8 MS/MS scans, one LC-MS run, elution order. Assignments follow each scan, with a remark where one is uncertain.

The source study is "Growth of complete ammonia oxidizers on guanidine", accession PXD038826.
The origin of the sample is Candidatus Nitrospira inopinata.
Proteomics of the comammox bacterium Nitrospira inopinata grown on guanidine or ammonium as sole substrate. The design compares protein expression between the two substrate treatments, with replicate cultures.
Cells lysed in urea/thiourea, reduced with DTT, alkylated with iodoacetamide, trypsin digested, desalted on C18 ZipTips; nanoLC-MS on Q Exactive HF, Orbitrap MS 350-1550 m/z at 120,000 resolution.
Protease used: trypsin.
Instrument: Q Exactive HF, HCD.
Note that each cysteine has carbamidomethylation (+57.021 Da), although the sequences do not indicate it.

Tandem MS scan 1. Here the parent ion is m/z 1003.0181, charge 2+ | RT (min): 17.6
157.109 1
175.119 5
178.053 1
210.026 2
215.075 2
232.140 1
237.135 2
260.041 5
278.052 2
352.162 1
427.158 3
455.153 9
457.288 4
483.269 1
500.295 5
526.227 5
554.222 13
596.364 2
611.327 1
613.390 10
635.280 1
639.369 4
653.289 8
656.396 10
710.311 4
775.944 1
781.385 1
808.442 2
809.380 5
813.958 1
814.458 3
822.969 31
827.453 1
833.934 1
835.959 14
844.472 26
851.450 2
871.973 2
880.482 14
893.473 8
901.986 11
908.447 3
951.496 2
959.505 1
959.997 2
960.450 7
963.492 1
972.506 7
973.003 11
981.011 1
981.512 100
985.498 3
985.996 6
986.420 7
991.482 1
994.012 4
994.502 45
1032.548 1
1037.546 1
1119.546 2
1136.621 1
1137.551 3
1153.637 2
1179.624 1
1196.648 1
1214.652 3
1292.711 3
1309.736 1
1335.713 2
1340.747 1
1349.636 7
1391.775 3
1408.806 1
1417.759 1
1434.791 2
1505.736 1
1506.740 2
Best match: SDDHVVGVVTQPDRPK(carb)GR
Estimated probability: 90%
Modified residues: carbamylation on K16
Calculated mass: 2004.0137 Da
Bonds covered: 14 of 17
Precursor neutral mass: 2004.022 Da
Fragment annotation:
y1	175.119
y2	232.140
y4	500.295
y5	656.396
y10	1196.648
y14++	775.944
y15++	844.472
y16++	901.986
y17++	959.505
b4	455.153
b5	554.222
b6	653.289
b7	710.311
b8	809.380
b9	908.447
b11	1137.551
b13	1349.636
b14	1505.736
y1-H2O	157.109
y4-NH3	483.269
y5-NH3	639.369
y7-NH3	851.450
y10-NH3	1179.624
y12-NH3	1335.713
y13-NH3	1434.791
y15-NH3++	835.959
y16-NH3++	893.473
b6-H2O	635.280
b10-H2O	991.482
b11-H2O	1119.546
a4	427.158
a5	526.227
a8	781.385
parent-H2O++	994.012
parent-NH3++	994.502
int. HV	237.135
int. DHV	352.162
b14 13C	1506.740

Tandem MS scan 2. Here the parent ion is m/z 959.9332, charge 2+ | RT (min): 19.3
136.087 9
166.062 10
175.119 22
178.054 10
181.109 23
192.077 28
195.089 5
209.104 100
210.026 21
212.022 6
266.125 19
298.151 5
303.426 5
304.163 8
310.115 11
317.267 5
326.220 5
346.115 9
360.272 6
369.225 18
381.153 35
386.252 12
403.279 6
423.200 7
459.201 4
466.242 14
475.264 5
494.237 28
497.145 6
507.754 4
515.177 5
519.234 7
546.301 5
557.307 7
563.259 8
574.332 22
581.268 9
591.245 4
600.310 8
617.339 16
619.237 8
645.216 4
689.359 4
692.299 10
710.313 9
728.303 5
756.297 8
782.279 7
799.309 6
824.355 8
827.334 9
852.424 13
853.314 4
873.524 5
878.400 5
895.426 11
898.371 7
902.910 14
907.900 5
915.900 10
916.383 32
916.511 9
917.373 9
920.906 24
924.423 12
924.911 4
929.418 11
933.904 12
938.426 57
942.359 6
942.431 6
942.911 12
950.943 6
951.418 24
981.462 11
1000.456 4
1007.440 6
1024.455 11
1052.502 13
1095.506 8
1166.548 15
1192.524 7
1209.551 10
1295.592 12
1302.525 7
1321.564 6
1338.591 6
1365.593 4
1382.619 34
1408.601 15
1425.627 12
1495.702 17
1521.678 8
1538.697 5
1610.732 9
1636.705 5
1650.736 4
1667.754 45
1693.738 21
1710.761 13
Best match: AHGDLSENAEYDAAK(carb)ER
Estimated probability: 85%
Modified residues: carbamylation on K15
Calculated mass: 1917.8453 Da
Bonds covered: 13 of 16
Precursor neutral mass: 1917.852 Da
Fragment annotation:
y1	175.119
y2	304.163
y3	475.264
y4	546.301
y5	617.339
y7	895.426
y9	1095.506
y10	1209.551
y11	1338.591
y12	1425.627
y15	1710.761
b2	209.104
b3	266.125
b4	381.153
b5	494.237
b6	581.268
b7	710.313
b8	824.355
b12	1302.525
y5-NH3	600.310
y7-NH3	878.400
y8-NH3	1007.440
y10-NH3	1192.524
y11-NH3	1321.564
y12-NH3	1408.601
y13-NH3	1521.678
y14-NH3	1636.705
y15-NH3	1693.738
y16-NH3++	915.900
b6-H2O	563.259
b7-H2O	692.299
a2	181.109
a5	466.242
parent-NH3++	951.418
int. HG	195.089
int. HGD	310.115
int. HGDL	423.200

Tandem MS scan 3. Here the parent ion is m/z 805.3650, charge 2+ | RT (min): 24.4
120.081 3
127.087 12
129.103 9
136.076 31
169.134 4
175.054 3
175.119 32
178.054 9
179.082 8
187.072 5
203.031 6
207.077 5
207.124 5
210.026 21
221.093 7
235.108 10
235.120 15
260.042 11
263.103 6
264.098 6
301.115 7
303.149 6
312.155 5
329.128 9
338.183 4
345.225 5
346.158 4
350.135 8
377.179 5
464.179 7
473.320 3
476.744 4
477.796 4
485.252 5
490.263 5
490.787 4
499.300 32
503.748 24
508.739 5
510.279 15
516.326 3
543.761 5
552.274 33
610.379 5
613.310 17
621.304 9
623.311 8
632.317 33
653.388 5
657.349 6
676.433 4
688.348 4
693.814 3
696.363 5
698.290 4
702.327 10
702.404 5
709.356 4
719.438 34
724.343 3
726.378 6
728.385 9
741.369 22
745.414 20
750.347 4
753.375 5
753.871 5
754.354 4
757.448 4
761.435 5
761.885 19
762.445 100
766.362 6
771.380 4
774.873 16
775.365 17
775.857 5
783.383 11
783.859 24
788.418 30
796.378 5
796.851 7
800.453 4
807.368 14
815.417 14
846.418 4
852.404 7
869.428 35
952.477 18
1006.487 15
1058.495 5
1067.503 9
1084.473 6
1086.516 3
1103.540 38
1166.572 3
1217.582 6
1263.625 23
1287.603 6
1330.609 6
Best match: (carb)-YGENPHQQGAFYR
Estimated probability: 90%
Modified residues: carbamylation on the N-terminus
Calculated mass: 1608.7070 Da
Bonds covered: 11 of 12
Precursor neutral mass: 1608.715 Da
Fragment annotation:
y1	175.119
y2	338.183
y3	485.252
y5	613.310
y6	741.369
y7	869.428
y8	1006.487
y8++	503.748
y9	1103.540
y9++	552.274
y10	1217.582
y12++	702.327
b1	207.077
b2	264.098
y6-NH3	724.343
y7-NH3	852.404
y9-NH3	1086.516
y9-NH3++	543.761
y12-NH3++	693.814
a1	179.082
parent-NH3++	796.851
int. GEN	301.115
imm(F)	120.081
imm(Y)	136.076

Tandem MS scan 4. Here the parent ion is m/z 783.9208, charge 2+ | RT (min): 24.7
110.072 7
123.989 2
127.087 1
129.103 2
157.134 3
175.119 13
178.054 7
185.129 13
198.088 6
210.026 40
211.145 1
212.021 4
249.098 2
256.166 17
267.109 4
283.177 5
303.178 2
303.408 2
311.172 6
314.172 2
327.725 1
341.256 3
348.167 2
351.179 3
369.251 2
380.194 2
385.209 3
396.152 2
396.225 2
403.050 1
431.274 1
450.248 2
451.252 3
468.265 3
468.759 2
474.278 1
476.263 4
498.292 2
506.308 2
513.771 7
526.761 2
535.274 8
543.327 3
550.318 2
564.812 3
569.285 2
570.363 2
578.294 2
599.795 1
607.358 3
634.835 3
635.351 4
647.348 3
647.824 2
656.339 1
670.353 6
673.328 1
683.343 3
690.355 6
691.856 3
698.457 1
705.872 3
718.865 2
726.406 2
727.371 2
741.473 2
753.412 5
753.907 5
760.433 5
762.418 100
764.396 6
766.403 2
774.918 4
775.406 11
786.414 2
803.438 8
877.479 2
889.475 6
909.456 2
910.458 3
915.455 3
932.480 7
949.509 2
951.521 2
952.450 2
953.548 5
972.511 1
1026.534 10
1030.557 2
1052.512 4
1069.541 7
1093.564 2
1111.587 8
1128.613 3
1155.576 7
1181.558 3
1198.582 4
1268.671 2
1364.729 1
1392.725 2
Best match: LAALEHELSEK(carb)QR
Estimated probability: 90%
Modified residues: carbamylation on K11
Calculated mass: 1565.8162 Da
Bonds covered: 11 of 12
Precursor neutral mass: 1565.827 Da
Fragment annotation:
y1	175.119
y2	303.178
y3	474.278
y5	690.355
y6	803.438
y7	932.480
y8	1069.541
y8++	535.274
y9	1198.582
y9++	599.795
y10++	656.339
y11++	691.856
y12++	727.371
b2	185.129
b3	256.166
b4	369.251
b5	498.292
b6	635.351
b7	764.396
b8	877.479
b10	1093.564
b12	1392.725
y5-NH3	673.328
y6-NH3	786.414
y7-NH3	915.455
y8-NH3	1052.512
y8-NH3++	526.761
y9-NH3	1181.558
y10-NH3++	647.824
y11-NH3++	683.343
y12-NH3++	718.865
a2	157.134
a4	341.256
a6	607.358
parent-H2O++	774.918
parent-NH3++	775.406
int. ALE	314.172
int. LEH	380.194
int. AALE	385.209
int. EHE	396.152
imm(H)	110.072

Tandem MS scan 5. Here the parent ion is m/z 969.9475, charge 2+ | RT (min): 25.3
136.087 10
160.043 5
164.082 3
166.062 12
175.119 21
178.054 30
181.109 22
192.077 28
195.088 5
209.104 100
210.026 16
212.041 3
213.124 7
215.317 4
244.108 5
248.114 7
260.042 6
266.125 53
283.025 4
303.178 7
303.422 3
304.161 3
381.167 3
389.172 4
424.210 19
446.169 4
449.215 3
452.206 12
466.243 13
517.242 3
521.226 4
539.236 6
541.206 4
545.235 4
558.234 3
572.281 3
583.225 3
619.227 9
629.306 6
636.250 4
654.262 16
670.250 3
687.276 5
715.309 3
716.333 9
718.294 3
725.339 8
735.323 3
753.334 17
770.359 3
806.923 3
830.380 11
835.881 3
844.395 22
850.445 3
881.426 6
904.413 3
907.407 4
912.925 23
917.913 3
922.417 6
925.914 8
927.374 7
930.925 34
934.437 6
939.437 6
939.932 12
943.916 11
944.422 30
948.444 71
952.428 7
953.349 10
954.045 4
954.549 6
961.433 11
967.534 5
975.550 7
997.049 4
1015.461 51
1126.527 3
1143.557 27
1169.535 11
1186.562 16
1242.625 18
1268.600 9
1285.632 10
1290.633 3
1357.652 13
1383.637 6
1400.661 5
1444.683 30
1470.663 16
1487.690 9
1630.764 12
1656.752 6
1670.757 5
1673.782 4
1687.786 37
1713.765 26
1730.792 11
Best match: AHGWSDVK(carb)ANNSYYQR
Estimated probability: 90%
Modified residues: carbamylation on K8
Calculated mass: 1937.8769 Da
Bonds covered: 15 of 15
Precursor neutral mass: 1937.880 Da
Fragment annotation:
y1	175.119
y2	303.178
y3	466.243
y4	629.306
y5	716.333
y6	830.380
y7	944.422
y8	1015.461
y9	1186.562
y10	1285.632
y11	1400.661
y12	1487.690
y13	1673.782
y14	1730.792
y15++	934.437
b2	209.104
b3	266.125
b4	452.206
b5	539.236
b6	654.262
b7	753.334
y3-NH3	449.215
y9-NH3	1169.535
y10-NH3	1268.600
y11-NH3	1383.637
y12-NH3	1470.663
y13-NH3	1656.752
y14-NH3	1713.765
y15-NH3++	925.914
b3-H2O	248.114
b5-H2O	521.226
b6-H2O	636.250
b7-H2O	735.323
b8-NH3	907.407
a2	181.109
a4	424.210
a7	725.339
parent-NH3++	961.433
int. HG	195.088
int. GW	244.108
int. HGW	381.167
int. GWSD	446.169

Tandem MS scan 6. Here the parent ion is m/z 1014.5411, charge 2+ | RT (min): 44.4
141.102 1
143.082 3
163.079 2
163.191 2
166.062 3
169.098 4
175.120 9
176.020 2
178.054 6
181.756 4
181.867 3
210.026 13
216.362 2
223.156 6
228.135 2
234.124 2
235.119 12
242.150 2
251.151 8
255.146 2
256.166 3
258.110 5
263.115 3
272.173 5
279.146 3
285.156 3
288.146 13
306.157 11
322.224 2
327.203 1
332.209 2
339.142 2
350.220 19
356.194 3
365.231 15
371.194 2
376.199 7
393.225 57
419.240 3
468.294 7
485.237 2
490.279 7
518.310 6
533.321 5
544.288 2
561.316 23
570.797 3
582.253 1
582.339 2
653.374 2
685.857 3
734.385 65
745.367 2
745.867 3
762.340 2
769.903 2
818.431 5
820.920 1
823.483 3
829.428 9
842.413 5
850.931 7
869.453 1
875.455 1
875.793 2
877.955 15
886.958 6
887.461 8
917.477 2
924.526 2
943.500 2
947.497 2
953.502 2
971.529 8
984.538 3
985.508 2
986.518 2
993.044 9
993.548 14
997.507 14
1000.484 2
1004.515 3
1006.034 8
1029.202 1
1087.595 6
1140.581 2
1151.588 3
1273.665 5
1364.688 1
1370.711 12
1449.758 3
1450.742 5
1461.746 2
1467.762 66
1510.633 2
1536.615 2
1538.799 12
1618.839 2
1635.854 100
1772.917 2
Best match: (carb)-VIHPAPPGEYTGLANPVPR
Estimated probability: 90%
Modified residues: carbamylation on the N-terminus
Calculated mass: 2027.0589 Da
Bonds covered: 16 of 18
Precursor neutral mass: 2027.068 Da
Fragment annotation:
y1	175.120
y2	272.173
y4	468.294
y5	582.339
y6	653.374
y8	823.483
y9	924.526
y10	1087.595
y12	1273.665
y13	1370.711
y13++	685.857
y14	1467.762
y14++	734.385
y15	1538.799
y15++	769.903
y16	1635.854
y16++	818.431
y17	1772.917
y17++	886.958
y18++	943.500
b1	143.082
b2	256.166
b3	393.225
b4	490.279
b5	561.316
b16++	829.428
y2-NH3	255.146
y14-H2O	1449.758
y14-NH3	1450.742
y16-NH3	1618.839
y17-H2O++	877.955
a3	365.231
a5	533.321
parent-NH3++	1006.034
int. PA-CO	141.102
int. PA	169.098
int. IH-CO	223.156
int. HP	235.119
int. GLA	242.150
int. IH	251.151
int. HPA	306.157
int. GLAN	356.194
int. IHPA	419.240
y17++ 13C	887.461

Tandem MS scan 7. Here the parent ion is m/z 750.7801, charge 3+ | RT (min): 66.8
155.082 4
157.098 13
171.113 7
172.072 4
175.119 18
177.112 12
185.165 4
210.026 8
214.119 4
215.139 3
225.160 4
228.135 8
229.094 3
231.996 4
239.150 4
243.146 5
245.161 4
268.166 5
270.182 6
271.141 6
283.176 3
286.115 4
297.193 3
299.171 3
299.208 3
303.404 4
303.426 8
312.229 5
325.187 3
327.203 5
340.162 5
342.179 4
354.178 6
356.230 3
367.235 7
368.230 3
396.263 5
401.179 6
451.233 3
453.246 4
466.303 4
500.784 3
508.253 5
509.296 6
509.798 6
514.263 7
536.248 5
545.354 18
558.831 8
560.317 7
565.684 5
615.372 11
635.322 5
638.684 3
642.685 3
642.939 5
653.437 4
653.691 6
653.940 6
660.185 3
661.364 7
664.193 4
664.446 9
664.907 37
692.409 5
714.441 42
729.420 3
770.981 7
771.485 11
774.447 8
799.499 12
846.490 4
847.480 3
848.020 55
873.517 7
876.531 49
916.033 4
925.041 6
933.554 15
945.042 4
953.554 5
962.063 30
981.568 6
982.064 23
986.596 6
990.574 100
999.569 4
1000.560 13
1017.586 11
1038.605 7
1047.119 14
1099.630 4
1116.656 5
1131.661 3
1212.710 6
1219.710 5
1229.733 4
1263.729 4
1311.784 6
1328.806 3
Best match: GVIGGNGPGLVVIVPFIDRLTR at M+1
Estimated probability: 99%
Modified residues: none
Calculated mass: 2248.3056 Da
Bonds covered: 15 of 21
Precursor neutral mass: 2249.318 Da (M+1 peak)
Fragment annotation:
y1	175.119
y4	545.354
y8	1017.586
y8++	509.296
y9	1116.656
y9++	558.831
y10	1229.733
y10++	615.372
y11	1328.806
y11++	664.907
y12++	714.441
y13++	770.981
y14++	799.499
y15++	848.020
y16++	876.531
y17++	933.554
y18++	962.063
y19++	990.574
y20++	1047.119
b2	157.098
b3	270.182
b4	327.203
y8-H2O	999.569
y8-NH3	1000.560
y8-NH3++	500.784
y9-NH3	1099.630
y10-NH3	1212.710
y17-NH3++	925.041
y18-NH3++	953.554
y19-H2O++	981.568
y19-NH3++	982.064
y20-NH3++	1038.605
b8-NH3	635.322
b15-H2O	1311.784
a4	299.208
int. GP	155.082
int. IG	171.113
int. GN	172.072
int. LT	215.139
int. IGG	228.135
int. GGN	229.094
int. PGL	268.166
int. GGNG	286.115
int. LVV	312.229
int. GPGL	325.187
int. IGGN	342.179
int. PGLV	367.235
int. PGLVV	466.303
y8++ 13C	509.798
y13++ 13C	771.485

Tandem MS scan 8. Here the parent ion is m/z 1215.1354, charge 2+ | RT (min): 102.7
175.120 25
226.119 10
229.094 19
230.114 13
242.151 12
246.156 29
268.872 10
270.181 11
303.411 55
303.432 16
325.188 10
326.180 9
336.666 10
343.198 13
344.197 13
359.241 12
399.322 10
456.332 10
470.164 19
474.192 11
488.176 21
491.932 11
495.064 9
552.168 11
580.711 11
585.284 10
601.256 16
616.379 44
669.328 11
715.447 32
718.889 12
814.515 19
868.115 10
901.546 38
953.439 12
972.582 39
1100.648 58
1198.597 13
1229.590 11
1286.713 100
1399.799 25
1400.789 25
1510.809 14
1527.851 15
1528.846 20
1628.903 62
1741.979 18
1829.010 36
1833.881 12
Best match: (carb)-NASDGISLTQIADGAASVVGSLLAR
Estimated probability: 60%
Precursor neutral mass: 2428.256 Da
Fragment annotation:
y1	175.120
y2	246.156
y3	359.241
y6	616.379
y7	715.447
y8	814.515
y9	901.546
y10	972.582
y12	1100.648
y14	1286.713
y15	1399.799
y16	1527.851
y17	1628.903
y18	1741.979
y19	1829.010
b2	229.094
b5	488.176
b6	601.256
y16-NH3	1510.809
b5-H2O	470.164
int. TQ	230.114
int. QI	242.151
int. LTQ-H2O	325.188
int. LTQ	343.198
y16 13C	1528.846